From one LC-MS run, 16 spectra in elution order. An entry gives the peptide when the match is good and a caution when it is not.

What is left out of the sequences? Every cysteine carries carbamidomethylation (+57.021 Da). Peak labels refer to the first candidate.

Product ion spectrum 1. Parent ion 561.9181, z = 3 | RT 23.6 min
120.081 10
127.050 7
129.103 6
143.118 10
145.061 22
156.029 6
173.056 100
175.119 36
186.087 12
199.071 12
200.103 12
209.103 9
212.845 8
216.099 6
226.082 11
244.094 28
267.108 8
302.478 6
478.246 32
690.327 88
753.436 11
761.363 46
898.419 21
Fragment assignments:
y1 175.119
y4 478.246
y6 690.327
y7 761.363
y8 898.419
b2 173.056
b3 244.094
b3-H2O 226.082
a2 145.061
a3 216.099
int(AQ) 200.103
int(HA) 209.103
int(EH) 267.108
Peptide call: DGAQAVDEHAPDATMR, 0.90

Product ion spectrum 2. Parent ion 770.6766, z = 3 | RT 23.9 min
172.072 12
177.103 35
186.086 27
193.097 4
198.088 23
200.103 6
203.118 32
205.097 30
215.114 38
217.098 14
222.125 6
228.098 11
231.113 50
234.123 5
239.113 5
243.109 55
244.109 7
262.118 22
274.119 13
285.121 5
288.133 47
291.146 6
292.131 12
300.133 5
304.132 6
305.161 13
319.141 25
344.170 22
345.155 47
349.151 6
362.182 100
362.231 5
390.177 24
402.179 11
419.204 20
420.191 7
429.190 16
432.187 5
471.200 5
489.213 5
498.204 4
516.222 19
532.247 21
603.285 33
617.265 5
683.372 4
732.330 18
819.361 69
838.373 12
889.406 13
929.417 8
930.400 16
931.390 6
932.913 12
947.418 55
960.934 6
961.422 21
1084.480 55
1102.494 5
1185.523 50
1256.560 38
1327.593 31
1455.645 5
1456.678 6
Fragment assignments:
y5 532.247
y6 603.285
y7 732.330
y8 819.361
y9 947.418
y10 1084.480
y11 1185.523
y12 1256.560
y13 1327.593
y14 1455.645
y16²⁺ 838.373
y19²⁺ 960.934
b3 186.086
b4 243.109
b5 390.177
y9-H2O 929.417
y9-NH3 930.400
b6-H2O 429.190
b7-H2O 516.222
b8-H2O 617.265
a4 215.114
a5 362.182
int(GF-CO) 177.103
int(QA) 200.103
int(GF) 205.097
int(TH) 239.113
int(GGF) 262.118
int(YQ) 292.131
int(GGFG) 319.141
int(GYQ) 349.151
int(GYQA) 420.191
Peptide call: GAGGFGSTGYQAATHQSEAGRAND, 0.99

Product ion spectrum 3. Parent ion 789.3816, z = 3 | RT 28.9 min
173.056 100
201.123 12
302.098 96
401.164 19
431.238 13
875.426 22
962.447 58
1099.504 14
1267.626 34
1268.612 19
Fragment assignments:
y5 431.238
y9 875.426
y10 962.447
y11 1099.504
b2 173.056
b3 302.098
b4 401.164
b12 1267.626
int(VT) 201.123
Peptide call: GDEVTGVIRNPEHSSEVEAGGAR, 0.90

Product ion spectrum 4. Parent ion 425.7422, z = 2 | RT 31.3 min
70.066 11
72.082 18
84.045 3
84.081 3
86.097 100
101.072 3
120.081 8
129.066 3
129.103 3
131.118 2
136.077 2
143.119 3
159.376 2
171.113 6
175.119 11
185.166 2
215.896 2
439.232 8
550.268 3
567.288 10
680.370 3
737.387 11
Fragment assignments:
y1 175.119
y3 439.232
y4 567.288
y5 680.370
y6 737.387
b2 171.113
y4-NH3 550.268
a2 143.119
immonium Q-NH3 84.045
immonium L/I 86.097
immonium Q 101.072
immonium Y 136.077
Peptide call: LGLQTYR, 0.99

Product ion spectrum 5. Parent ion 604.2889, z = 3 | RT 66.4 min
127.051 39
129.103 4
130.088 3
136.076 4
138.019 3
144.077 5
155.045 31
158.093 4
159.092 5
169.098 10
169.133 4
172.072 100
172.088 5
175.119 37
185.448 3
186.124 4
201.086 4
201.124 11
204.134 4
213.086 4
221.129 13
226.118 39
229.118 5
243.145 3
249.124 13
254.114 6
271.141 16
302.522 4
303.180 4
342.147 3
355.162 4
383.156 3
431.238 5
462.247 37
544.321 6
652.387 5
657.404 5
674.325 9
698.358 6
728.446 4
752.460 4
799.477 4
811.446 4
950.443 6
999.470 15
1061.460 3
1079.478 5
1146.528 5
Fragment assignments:
y1 175.119
y3 462.247
y5 674.325
b2 172.072
b3 271.141
y1-NH3 158.093
y8-NH3 999.470
y9-NH3 1146.528
b2-NH3 155.045
b3-NH3 254.114
b4-NH3 383.156
a2 144.077
a3 243.145
int(VE-CO) 201.124
int(PD) 213.086
int(TF-CO) 221.129
int(VE) 229.118
int(TF) 249.124
immonium W 159.092
Peptide call: GNVETFFGERPDTWR, 0.90

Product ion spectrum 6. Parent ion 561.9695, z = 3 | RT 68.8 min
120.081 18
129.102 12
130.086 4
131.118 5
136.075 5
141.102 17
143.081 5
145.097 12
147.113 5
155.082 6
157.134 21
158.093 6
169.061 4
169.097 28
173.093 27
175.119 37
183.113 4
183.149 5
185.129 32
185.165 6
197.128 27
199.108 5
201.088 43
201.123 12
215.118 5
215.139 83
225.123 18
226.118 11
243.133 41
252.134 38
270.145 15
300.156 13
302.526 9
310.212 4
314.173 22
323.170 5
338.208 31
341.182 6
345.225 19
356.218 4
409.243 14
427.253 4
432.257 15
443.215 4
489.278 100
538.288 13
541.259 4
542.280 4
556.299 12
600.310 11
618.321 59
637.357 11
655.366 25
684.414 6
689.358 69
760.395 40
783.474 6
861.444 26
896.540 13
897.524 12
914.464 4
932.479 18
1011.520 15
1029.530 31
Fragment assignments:
y1 175.119
y3 345.225
y4 432.257
y5 489.278
y6 618.321
y7 689.358
y8 760.395
y9 861.444
y10 932.479
y11 1029.530
b2 243.133
b3 356.218
b4 427.253
b5 556.299
b6 655.366
y1-NH3 158.093
y6-H2O 600.310
y10-H2O 914.464
y11-H2O 1011.520
b2-H2O 225.123
b3-H2O 338.208
b4-H2O 409.243
b5-H2O 538.288
b6-H2O 637.357
a2 215.139
int(PA-CO) 141.102
int(AA) 143.081
int(AT-CO) 145.097
int(AT-H2O) 155.082
int(LA-CO) 157.134
int(PA) 169.097
int(AT) 173.093
int(LA) 185.129
int(VP) 197.128
int(AE) 201.088
int(PAT-H2O) 252.134
int(PAT) 270.145
int(AEV) 300.156
int(LAE) 314.173
int(PATA) 341.182
int(PATAAE) 541.259
Peptide call: ELLAEVPATAAEGSGLR, 0.99

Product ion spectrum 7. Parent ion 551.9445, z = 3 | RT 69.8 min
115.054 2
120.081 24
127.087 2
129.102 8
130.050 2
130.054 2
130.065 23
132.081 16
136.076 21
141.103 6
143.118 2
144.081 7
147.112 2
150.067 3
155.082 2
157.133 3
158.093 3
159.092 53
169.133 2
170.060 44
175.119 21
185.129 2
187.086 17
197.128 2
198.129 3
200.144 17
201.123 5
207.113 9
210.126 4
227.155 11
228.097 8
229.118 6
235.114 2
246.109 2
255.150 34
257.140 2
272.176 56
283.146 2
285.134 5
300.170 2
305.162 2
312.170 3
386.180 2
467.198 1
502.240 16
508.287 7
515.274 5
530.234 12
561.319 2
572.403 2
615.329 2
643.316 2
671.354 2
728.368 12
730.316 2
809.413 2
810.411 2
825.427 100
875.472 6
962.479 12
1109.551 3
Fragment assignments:
y1 175.119
y4 508.287
y5 671.354
y6 728.368
y7 825.427
y8 962.479
y9 1109.551
b2 300.170
y1-NH3 158.093
y2-NH3 305.162
a2 272.176
int(PG-CO) 127.087
int(PG) 155.082
int(GST-H2O) 228.097
int(GST) 246.109
int(FH-CO) 257.140
int(FH) 285.134
int(TFH) 386.180
immonium F 120.081
immonium Y 136.076
immonium W 159.092
Peptide call: WIGSTFHPGYSVFR, 0.99

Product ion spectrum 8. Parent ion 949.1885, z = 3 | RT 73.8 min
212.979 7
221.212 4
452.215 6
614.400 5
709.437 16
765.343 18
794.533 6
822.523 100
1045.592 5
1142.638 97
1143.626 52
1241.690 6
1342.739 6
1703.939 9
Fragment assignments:
y5 614.400
y9 1045.592
y10 1142.638
y12 1342.739
b7 709.437
b8 822.523
b16 1703.939
int(PPEQ) 452.215
Peptide call: RLPLASALPPEQTETVPGMKDNVLLR, 0.90

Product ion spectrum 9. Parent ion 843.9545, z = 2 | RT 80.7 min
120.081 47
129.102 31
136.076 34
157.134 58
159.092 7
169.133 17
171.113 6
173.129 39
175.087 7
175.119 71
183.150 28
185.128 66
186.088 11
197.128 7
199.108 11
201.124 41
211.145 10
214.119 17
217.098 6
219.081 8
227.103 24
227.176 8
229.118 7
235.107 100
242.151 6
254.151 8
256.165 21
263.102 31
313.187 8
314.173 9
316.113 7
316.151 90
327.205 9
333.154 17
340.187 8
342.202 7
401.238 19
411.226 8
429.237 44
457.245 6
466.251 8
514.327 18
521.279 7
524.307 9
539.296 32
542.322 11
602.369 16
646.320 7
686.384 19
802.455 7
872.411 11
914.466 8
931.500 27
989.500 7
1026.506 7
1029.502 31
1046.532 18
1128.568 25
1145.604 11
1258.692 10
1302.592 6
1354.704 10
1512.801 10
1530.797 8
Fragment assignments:
y1 175.119
y5 602.369
y7 802.455
y8 931.500
y8²⁺ 466.251
y9 1046.532
y10 1145.604
y11 1258.692
y12²⁺ 686.384
b2 201.124
b3 316.151
b4 429.237
b5 542.322
b14 1512.801
y8-NH3 914.466
y8-H2O²⁺ 457.245
y9-NH3 1029.502
y10-NH3 1128.568
b4-H2O 411.226
b5-H2O 524.307
a2 173.129
a4 401.238
a5 514.327
int(AEL) 314.173
int(DEA) 316.113
int(LDL) 342.202
Peptide call: SLDLLVDEAELASRR, 0.99

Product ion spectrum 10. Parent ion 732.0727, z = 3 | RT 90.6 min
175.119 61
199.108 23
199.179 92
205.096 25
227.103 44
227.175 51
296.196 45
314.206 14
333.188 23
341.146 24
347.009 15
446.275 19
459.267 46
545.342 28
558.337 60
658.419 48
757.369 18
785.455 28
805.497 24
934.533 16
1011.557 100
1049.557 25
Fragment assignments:
y1 175.119
y4 459.267
y5 558.337
y7 785.455
y9 1011.557
b2 227.175
b3 314.206
b3-H2O 296.196
a2 199.179
int(PE-CO) 199.108
int(PE) 227.103
int(PEN) 341.146
Peptide call: LISLPASTTEGLPENLVVANR, 0.90

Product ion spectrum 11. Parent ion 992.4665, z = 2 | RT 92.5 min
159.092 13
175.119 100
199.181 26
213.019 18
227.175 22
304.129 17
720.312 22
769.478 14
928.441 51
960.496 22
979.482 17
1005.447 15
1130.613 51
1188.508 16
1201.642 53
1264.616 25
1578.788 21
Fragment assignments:
y1 175.119
y8 979.482
y11 1264.616
b5 720.312
b8 1005.447
immonium W 159.092
Peptide call: FRWDDVADEYEALAQR, 0.60

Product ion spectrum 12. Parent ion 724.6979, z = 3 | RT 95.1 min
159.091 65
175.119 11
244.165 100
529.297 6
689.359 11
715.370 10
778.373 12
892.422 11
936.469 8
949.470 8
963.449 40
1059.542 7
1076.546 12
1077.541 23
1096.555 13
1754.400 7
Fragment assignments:
y2 244.165
y5 529.297
y6 715.370
y8 949.470
y9 1096.555
b6 778.373
b8 892.422
b9 963.449
b10 1076.546
y13-NH3²⁺ 689.359
immonium W 159.091
Peptide call: RYTEIDGGAIFAYWVADPK, 0.90

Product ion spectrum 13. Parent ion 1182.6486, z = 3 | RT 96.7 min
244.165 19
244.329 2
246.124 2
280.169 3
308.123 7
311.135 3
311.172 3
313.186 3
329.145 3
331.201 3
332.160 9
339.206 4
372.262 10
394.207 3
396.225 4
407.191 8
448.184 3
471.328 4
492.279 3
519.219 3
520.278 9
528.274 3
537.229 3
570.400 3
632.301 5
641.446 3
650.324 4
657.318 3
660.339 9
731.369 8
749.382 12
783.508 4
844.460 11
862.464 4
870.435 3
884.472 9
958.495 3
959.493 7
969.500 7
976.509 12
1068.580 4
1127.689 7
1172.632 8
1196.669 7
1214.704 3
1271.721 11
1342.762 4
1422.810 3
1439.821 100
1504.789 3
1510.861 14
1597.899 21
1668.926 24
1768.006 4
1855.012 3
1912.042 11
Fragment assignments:
y2 244.165
y3 372.262
y4 471.328
y5 570.400
y6 641.446
y8 783.508
y12 1127.689
y13 1214.704
y14 1271.721
y15 1342.762
y16 1439.821
y17 1510.861
y18 1597.899
y19 1668.926
y20 1768.006
y21 1855.012
y22 1912.042
b5 520.278
b8 749.382
b9 862.464
b10 976.509
b12 1172.632
y16-NH3 1422.810
b4-H2O 339.206
b7-H2O 660.339
b8-H2O 731.369
b9-H2O 844.460
b10-H2O 958.495
b10-NH3 959.493
b15-NH3 1504.789
a5 492.279
int(SGY) 308.123
int(NPV) 311.172
int(VAAA) 313.186
int(ALNP) 396.225
Peptide call: VLSGYGTALNPVTFTIGSVASAPAGSSGTVAAAVVKPK, 0.99

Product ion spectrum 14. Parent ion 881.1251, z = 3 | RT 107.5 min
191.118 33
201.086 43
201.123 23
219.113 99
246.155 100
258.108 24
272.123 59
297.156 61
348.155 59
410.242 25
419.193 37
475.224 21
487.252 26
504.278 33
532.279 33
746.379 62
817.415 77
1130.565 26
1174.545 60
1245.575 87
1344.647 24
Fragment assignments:
y2 246.155
y4 475.224
y7 746.379
y8 817.415
y11 1174.545
y12 1245.575
y13 1344.647
b2 219.113
b3 348.155
b4 419.193
b5 532.279
a2 191.118
a5 504.278
int(AE) 201.086
int(EAG) 258.108
int(AEA) 272.123
int(PGAA) 297.156
int(PGAAL) 410.242
Peptide call: FAEALPGAALATALVANNEAGTINDAR, 0.90

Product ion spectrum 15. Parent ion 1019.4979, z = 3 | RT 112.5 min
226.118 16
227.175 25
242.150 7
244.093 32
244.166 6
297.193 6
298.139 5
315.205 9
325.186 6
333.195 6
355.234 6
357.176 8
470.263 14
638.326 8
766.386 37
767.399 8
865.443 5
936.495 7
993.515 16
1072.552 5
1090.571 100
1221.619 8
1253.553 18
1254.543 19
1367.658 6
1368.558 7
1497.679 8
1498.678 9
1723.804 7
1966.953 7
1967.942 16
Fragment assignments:
y2 333.195
y5 638.326
y7 766.386
y8 865.443
y9 936.495
y10 993.515
y11 1090.571
y12 1221.619
b2 227.175
b3 355.234
b4 470.263
b17 1966.953
y11-H2O 1072.552
int(PGA) 226.118
int(LQ) 242.150
int(QD) 244.093
int(PGAV) 325.186
int(LQD) 357.176
Peptide call: ILQDPDTTFRFDASDLMPGAVGAGTFWK, 0.90

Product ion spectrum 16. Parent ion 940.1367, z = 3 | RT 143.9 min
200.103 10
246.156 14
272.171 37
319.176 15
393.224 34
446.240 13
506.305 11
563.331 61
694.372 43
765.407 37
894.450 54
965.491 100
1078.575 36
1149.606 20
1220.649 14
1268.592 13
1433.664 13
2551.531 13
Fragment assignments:
y2 246.156
y3 393.224
y4 506.305
y5 563.331
y6 694.372
y7 765.407
y8 894.450
y9 965.491
y10 1078.575
y11 1149.606
y12 1220.649
b3 200.103
b5 446.240
b15-H2O 1433.664
Peptide call: AAGFVTYGTGLDNPSFAAIAEAMGIFAR, 0.90

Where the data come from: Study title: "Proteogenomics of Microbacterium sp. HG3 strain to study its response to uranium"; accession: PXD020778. Sample organism: Microbacterium sp. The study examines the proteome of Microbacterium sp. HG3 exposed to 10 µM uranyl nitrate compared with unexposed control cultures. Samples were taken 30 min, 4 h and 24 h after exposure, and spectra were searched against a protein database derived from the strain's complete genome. Recorded for this sample: strain: HG3. The sample was digested using trypsin. Mass spectrometer: Q Exactive HF.